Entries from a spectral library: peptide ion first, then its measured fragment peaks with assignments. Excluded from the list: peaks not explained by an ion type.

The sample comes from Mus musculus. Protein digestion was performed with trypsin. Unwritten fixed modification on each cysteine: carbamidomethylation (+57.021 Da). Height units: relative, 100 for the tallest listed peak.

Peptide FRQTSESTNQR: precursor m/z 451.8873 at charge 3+
[605.300] 100 y5;
[417.219] 48 y3;
[518.267] 43 y4;
[120.081] 39 imm. F;
[102.055] 36 imm. E;
[620.316] 32 b5;
[734.341] 29 y6;
[175.119] 27 y1;
[602.304] 26 b5-H2O;
[749.356] 25 b6;
[533.283] 24 b4;
[303.178] 19 y2;
[287.148] 18 b2-NH3;
[199.071] 18 int. SE-H2O;
[301.656] 16 b5-H2O++;
[716.330] 15 y6-H2O;
[304.177] 15 b2;
[432.234] 13 b3;
[400.194] 12 y3-NH3;
[721.358] 11 a6;
[189.086] 11 int. TS;
[258.140] 10 b4-H2O++;
[171.076] 10 int. TS-H2O;
[505.289] 9 a4;
[818.376] 8 b7-H2O;
[515.272] 8 b4-H2O;
[286.151] 7 y2-NH3;
[217.081] 7 int. SE;
[101.072] 7 imm. Q;
[588.271] 7 y5-NH3;
[501.245] 6 y4-NH3;
[161.092] 6 int. TS-CO;
[267.145] 5 b4++;
[587.285] 5 y5-H2O;
[821.372] 5 y7;
[717.322] 5 y6-NH3
Confidence in the match: firm